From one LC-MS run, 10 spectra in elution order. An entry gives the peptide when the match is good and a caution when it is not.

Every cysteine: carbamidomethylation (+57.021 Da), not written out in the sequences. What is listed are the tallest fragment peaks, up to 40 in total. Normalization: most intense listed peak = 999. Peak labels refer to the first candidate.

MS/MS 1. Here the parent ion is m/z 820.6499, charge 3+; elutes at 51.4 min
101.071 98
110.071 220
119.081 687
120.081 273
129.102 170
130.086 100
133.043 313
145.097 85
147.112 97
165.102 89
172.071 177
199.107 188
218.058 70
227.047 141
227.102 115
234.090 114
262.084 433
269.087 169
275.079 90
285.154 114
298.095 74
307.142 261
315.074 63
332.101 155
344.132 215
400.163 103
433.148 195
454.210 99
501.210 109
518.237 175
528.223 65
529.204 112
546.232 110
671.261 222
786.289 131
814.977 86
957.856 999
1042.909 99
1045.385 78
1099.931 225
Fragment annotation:
ion	m/z
y1 +K	147.112
y2 +C	307.142
y3 +F	454.210
y5 +GC	671.261
y6 +D	786.289
y8 +CV	1045.385
b2 +TC	262.084
b4 +NG	433.148
b5 +L	546.232
y1-H2O	129.102
y1-NH3	130.086
b5-H2O	528.223
b5-NH3	529.204
a2	234.090
a5	518.237
NGL internal	285.154
CNG internal	332.101
Q immonium	101.071
H immonium	110.071
F immonium	120.081
C(cam) immonium	133.043
Best hit: TCNGLPEN[+0.9840]CTQHCVDGCFCK with an M+2 precursor 0.65; else TCNGLPENCTQ[+0.9840]HCVDGCFCK with an M+2 precursor 0.25
Neutral mass: 2458.928 Da (M+2 peak)

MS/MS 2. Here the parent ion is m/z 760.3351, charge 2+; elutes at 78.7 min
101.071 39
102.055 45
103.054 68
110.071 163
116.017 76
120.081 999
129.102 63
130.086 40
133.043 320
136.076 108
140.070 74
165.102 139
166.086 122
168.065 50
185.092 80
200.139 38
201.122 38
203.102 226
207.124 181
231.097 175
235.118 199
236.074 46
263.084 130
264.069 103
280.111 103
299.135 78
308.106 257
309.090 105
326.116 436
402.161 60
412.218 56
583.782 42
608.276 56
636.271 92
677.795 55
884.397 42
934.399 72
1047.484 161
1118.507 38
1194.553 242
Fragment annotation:
ion	m/z
y1 +F	166.086
y2 +C	326.116
y7	884.397
y9 +PH	1118.507
b2 +TE	231.097
b4 +GN	402.161
b6 +PH	636.271
b9 +PSN	934.399
b10 +L	1047.484
b11 +F	1194.553
b12++ +C	677.795
y2-H2O	308.106
a2	203.102
a6	608.276
PS internal	185.092
PH-CO internal	207.124
PH internal	235.118
PSN internal	299.135
PSNL internal	412.218
E immonium	102.055
H immonium	110.071
F immonium	120.081
C(cam) immonium	133.043
Best hit: TEGNPHPSNLFCF 0.99
Molecular formula: C67H94N18O21S
Intensity explained: 77%
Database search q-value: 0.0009
Source protein: Clathrin heavy chain (bma-chc-1, A0A0H5SLM6)
Position in protein: 206-218
Neutral mass: 1518.656 Da
Termini: one end was not made by the enzyme

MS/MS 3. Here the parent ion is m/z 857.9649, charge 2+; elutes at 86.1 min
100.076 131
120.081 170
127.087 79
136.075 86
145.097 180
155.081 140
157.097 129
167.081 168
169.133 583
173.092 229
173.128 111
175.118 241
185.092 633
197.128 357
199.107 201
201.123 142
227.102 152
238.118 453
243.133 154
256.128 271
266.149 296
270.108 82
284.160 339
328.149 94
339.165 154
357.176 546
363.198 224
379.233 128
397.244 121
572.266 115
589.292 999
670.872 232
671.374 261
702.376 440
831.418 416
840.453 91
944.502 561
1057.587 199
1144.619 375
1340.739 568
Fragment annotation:
ion	m/z
y1 +R	175.118
y3 +TS	363.198
y5 +PE	589.292
y6 +I	702.376
y7 +E	831.418
y8 +L	944.502
y9 +I	1057.587
y10 +S	1144.619
y12 +PV	1340.739
y12++	670.872
b2 +AT	173.092
y5-NH3	572.266
b2-H2O	155.081
b3-H2O	256.128
b4-H2O	357.176
a2	145.097
PV-CO internal	169.133
SI-CO internal	173.128
PV internal	197.128
TP internal	199.107
SI internal	201.123
PE internal	227.102
LE internal	243.133
PVS-H2O internal	266.149
PVS internal	284.160
PET internal	328.149
PVSI internal	397.244
y12++ iso1	671.374
Best hit: ATTTPVSILEIPETSR 0.99
Molecular formula: C74H127N19O27
Intensity explained: 79%
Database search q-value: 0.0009
Source protein: Uncharacterized protein (Bma-gei-15, A0A7I4KIW4)
Position in protein: 545-560
Neutral mass: 1713.915 Da
Termini: one end was not made by the enzyme

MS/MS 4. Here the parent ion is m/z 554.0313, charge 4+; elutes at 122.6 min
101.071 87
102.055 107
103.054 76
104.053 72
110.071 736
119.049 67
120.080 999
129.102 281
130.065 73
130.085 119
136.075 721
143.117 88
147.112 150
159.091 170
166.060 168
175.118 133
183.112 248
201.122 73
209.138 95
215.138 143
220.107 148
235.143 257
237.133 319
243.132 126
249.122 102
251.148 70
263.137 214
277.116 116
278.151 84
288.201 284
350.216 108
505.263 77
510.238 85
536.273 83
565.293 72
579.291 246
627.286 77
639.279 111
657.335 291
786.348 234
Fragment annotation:
ion	m/z
y1 +K	147.112
y2 +M	278.151
y4 +MT	510.238
y5 +E	639.279
y6 +F	786.348
b2 +VH	237.133
b3 +L	350.216
b10++	579.291
b12++ +VG	657.335
y1-H2O	129.102
y1-NH3	130.085
a2	209.138
FE-CO internal	249.122
HL internal	251.148
FE internal	277.116
Q immonium	101.071
E immonium	102.055
M immonium	104.053
H immonium	110.071
F immonium	120.080
Best hit: VHLQTQQHGQVGIFEMTMK with an M+1 precursor 0.99
Molecular formula: C96H154N28O28S2
Intensity explained: 57%
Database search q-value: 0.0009
Source protein: Bm5009 (bma-slc-25a10, A0A0K0JH57)
Position in protein: 46-64
Neutral mass: 2212.096 Da (M+1 peak)

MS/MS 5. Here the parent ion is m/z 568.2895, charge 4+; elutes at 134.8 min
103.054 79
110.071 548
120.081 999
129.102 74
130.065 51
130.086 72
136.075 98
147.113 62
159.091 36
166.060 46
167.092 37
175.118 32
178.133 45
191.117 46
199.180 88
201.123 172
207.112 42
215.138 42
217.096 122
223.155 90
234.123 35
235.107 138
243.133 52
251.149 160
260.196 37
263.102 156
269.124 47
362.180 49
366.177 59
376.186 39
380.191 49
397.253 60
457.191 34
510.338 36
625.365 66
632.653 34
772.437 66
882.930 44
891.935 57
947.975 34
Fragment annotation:
ion	m/z
y1 +K	147.113
y2 +L	260.196
y3 +H	397.253
y4 +I	510.338
y5 +D	625.365
y6 +F	772.437
b2 +FD	263.102
b3 +L	376.186
y1-H2O	129.102
y1-NH3	130.086
a2	235.107
IE-CO internal	215.138
IH-CO internal	223.155
IE internal	243.133
IH internal	251.149
EIH-H2O internal	362.180
DIH internal	366.177
EIH internal	380.191
H immonium	110.071
F immonium	120.081
Best hit: FDLIEIHPGN[+0.9840]ANSSFDIHLK with an M+2 precursor 0.45; else FDLIEIHPGNAN[+0.9840]SSFDIHLK with an M+2 precursor 0.40
Source protein: BMA-NPP-12 (bma-npp-12, A0A0H5S8B8)
Position in protein: 1363-1382
Neutral mass: 2269.129 Da (M+2 peak)

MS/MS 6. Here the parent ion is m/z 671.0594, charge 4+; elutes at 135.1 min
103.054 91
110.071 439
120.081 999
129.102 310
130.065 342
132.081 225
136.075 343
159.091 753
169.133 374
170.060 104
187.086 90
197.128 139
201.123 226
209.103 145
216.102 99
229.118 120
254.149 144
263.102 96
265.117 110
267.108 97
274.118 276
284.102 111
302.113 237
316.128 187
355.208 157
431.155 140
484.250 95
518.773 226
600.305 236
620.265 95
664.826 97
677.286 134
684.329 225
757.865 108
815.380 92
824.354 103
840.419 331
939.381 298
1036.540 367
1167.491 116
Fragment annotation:
ion	m/z
y3 +HAK	355.208
y4 +E	484.250
y6 +AE	684.329
y8 +GV	840.419
y10 +PV	1036.540
y10++	518.773
y11++ +Y	600.305
y12++ +E	664.826
y13++ +W	757.865
y14++ +D	815.380
b5	620.265
b6 +G	677.286
b7 +F	824.354
b8 +D	939.381
b10 +LD	1167.491
y1-H2O	129.102
y2-NH3	201.123
PV-CO internal	169.133
PV internal	197.128
HA internal	209.103
DL internal	229.118
PVG internal	254.149
FD internal	263.102
EH internal	267.108
DW-CO internal	274.118
DW internal	302.113
WE internal	316.128
DWE internal	431.155
H immonium	110.071
F immonium	120.081
Y immonium	136.075
W immonium	159.091
Best hit: KN[+0.9840]NFDGFDLDWEYPVGVAEEHAK 0.55; else KNN[+0.9840]FDGFDLDWEYPVGVAEEHAK 0.45
The peaks do not settle the modification site.
Neutral mass: 2680.208 Da

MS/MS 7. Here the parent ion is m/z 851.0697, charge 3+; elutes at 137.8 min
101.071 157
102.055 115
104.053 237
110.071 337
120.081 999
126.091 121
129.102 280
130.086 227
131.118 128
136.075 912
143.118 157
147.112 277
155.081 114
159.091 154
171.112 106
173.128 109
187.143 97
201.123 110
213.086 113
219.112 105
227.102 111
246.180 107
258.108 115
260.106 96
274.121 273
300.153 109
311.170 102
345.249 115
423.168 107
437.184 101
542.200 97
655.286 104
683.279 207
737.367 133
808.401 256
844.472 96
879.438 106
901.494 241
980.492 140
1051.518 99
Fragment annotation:
ion	m/z
y1 +K	147.112
y7	737.367
y8 +A	808.401
y9 +A	879.438
y10 +T	980.492
y11 +A	1051.518
b2 +LC	274.121
b3 +Y	437.184
y1-H2O	129.102
y1-NH3	130.086
VA-CO internal	143.118
VA internal	171.112
SL-CO internal	173.128
SL internal	201.123
EQ internal	258.108
ALD internal	300.153
CYV internal	423.168
Q immonium	101.071
E immonium	102.055
M immonium	104.053
F immonium	120.081
Y immonium	136.075
Best hit: LCYVALDFEQEMATAASSSSLEK with an M+1 precursor 0.90
Molecular formula: C109H172N26O40S2
Intensity explained: 68%
Neutral mass: 2550.187 Da (M+1 peak)

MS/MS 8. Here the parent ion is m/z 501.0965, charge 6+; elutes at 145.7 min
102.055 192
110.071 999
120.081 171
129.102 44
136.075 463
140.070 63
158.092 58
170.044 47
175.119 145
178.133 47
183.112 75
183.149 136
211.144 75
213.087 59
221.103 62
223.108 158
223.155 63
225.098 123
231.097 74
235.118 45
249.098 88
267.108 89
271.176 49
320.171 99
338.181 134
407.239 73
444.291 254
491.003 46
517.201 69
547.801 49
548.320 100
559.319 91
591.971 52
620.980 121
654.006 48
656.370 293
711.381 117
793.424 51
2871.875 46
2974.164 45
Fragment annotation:
ion	m/z
y1 +R	175.119
y4 +GVL	444.291
y5 +D	559.319
y6 +P	656.370
y7 +H	793.424
y10++ +STL	547.801
y15+++	591.971
y16+++ +S	620.980
y17+++ +V	654.006
b3 +LSH	338.181
b5 +PI	548.320
b6 +Y	711.381
y1-NH3	158.092
y2-NH3	271.176
b2-H2O	183.112
b3-H2O	320.171
PI-CO internal	183.149
PI internal	211.144
PD internal	213.087
SH internal	225.098
TE internal	231.097
HP internal	235.118
EH-H2O internal	249.098
EH internal	267.108
SYEH internal	517.201
E immonium	102.055
H immonium	110.071
Y immonium	136.075
Best hit: LSHPIYVTEVSYEHLHSTLHPDGVLR with an M+2 precursor 0.90
Molecular formula: C136H207N37O40
Intensity explained: 83%
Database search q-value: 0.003
Source protein: BMA-UNC-84 (Bma-unc-84, A0A0K0JE69)
Position in protein: 1041-1066
Neutral mass: 3000.535 Da (M+2 peak)

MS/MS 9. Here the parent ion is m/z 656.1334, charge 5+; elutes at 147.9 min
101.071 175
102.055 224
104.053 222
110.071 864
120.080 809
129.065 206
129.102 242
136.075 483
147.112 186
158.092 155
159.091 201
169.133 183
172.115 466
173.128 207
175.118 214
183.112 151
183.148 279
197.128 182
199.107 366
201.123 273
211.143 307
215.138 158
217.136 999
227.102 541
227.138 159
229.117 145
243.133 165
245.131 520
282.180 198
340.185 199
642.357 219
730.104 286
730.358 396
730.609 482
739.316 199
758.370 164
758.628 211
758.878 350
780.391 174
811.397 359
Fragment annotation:
ion	m/z
y1 +R	175.118
y7	780.391
y14++	811.397
b2 +MI	245.131
y1-NH3	158.092
a2	217.136
LPE internal	340.185
Q immonium	101.071
E immonium	102.055
M immonium	104.053
H immonium	110.071
Y immonium	136.075
Best hit: MILPELSALEQLEADHRPNEHAAYNVGTR with an M+2 precursor 0.55
Neutral mass: 3275.631 Da (M+2 peak)

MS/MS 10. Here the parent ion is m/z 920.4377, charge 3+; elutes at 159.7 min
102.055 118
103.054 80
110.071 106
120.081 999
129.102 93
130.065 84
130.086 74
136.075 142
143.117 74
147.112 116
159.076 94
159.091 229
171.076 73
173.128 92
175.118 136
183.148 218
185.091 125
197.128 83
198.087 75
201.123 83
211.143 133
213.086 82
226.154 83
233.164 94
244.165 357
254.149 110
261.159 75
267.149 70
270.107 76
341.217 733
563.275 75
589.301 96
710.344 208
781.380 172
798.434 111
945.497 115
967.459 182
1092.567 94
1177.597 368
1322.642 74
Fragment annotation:
ion	m/z
y1 +K	147.112
y2 +P	244.165
y3 +P	341.217
y7	798.434
y8 +F	945.497
y9 +F	1092.567
y1-H2O	129.102
y1-NH3	130.086
y2-H2O	226.154
b3-H2O	198.087
GT internal	159.076
E immonium	102.055
F immonium	120.081
Best hit: GGTTSEALEDFTGGLTEFFDLTQPPK with an M+1 precursor 0.90
Molecular formula: C123H184N28O44
Intensity explained: 48%
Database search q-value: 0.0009
Neutral mass: 2758.291 Da (M+1 peak)

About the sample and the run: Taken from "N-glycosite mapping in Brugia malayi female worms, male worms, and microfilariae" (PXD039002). Sample: Brugia malayi. Experimental condition: material: microfilariae; time: microfilariae; treatment: PNGase F deglycosylation in 18O water; extract: total tryptic peptides (no enrichment). The protein sample was treated with trypsin for digestion. Run on Q Exactive, fragmented with HCD.